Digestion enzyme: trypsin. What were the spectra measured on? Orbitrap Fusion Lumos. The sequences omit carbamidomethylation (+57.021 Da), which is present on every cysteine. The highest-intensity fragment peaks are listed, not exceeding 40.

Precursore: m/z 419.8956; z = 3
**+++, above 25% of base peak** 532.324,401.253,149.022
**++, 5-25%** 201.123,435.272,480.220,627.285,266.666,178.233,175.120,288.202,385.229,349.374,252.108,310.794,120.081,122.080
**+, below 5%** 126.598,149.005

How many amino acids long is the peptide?
10 residues in total.

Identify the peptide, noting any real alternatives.
DINHFVPFLR
How sure: 0.99

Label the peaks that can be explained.
175.120 (y1), 288.202 (y2), 435.272 (y3), 532.324 (y4), 266.666 (y4²⁺), 480.220 (b4), 627.285 (b5), 201.123 (a2), 252.108 (int NH), 120.081 (imm F)

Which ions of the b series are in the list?
b4 and b5.

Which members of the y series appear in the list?
y1, y2, y3 and y4.